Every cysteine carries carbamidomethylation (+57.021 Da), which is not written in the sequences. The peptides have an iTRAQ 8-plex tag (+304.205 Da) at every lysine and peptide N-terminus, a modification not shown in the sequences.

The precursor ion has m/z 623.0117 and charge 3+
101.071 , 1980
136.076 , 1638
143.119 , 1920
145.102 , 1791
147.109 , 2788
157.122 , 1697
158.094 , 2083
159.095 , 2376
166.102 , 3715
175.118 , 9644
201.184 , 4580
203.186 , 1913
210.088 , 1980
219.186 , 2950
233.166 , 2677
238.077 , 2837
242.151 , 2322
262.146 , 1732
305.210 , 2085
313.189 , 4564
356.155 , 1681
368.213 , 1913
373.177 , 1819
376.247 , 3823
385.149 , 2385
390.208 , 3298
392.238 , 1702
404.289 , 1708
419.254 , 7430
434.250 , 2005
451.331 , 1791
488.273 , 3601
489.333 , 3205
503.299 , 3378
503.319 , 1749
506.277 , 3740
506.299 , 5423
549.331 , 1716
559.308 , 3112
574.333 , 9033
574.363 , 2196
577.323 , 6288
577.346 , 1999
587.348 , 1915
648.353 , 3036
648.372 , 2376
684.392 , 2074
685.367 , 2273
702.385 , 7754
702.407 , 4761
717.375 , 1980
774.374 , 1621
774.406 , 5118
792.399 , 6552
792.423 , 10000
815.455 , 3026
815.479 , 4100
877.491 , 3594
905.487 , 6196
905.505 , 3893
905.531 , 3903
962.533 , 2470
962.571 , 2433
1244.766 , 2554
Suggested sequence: NSAASGLFIQAIQSR (near certain)
PTMs: only the fixed ones; Precursor mass error: -7.1 ppm; Share of listed intensity explained: 48%; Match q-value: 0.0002; From protein: Huntingtin (HTT, A0ABI7ZN57); Location: 1936-1950; Organism: Felis catus; Residues the ladder does not order: S2-A3, S5-G6
Peak identities:
  175.118 y1+
  262.146 y2+
  390.208 y3+
  503.299 y4+
  574.333 y5+
  702.385 y6+
  815.479 y7+
  962.533 y8+
  419.254 b1+
  577.323 b3+
  648.353 b4+
  792.423 b6+
  905.505 b7+
  158.094 y1-NH3+
  373.177 y3-NH3+
  684.392 y6-H2O+
  685.367 y6-NH3+
  488.273 b2-H2O+
  559.308 b3-H2O+
  717.375 b5-H2O+
  774.406 b6-H2O+
  549.331 a3+
  242.151 internal-IQ
  101.071 Q immonium
  305.210 cleaved tag

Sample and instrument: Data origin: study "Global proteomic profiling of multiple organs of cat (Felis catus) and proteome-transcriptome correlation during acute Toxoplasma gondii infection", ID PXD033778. The sample originates from Felis catus. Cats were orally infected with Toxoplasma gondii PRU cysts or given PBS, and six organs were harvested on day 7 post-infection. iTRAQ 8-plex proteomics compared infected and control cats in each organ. Proteolytic enzyme: trypsin. What were the spectra measured on? TripleTOF 5600.